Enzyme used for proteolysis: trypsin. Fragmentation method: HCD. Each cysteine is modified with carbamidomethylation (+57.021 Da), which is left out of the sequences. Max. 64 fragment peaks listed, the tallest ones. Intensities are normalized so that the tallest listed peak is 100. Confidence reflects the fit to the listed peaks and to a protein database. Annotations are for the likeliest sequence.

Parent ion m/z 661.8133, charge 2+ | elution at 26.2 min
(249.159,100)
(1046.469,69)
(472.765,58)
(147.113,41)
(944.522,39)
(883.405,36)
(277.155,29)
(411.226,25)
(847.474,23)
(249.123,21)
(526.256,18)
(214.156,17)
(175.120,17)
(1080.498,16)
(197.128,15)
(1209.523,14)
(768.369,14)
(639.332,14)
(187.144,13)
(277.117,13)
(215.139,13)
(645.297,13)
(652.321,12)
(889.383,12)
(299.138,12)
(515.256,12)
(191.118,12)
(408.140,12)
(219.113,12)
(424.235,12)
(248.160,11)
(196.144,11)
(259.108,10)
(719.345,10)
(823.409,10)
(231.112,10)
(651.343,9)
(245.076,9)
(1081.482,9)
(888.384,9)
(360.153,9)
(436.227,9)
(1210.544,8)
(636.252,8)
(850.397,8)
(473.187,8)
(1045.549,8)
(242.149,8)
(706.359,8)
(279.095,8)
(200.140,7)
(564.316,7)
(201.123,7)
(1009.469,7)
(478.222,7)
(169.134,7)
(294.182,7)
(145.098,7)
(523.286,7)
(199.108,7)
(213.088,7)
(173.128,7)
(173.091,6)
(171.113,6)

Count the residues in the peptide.
It has 10 residues.

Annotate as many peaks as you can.
y1: 147.113
y2: 248.160
y3: 411.226
y4: 526.256
y5: 639.332
y6: 768.369
y7: 883.405
y8: 1046.469
y9: 1209.523
b2: 277.155
a2: 249.159
int. YDE: 408.140
int. DEID: 473.187

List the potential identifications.
LYYDEIDYTK
Match probability: 99%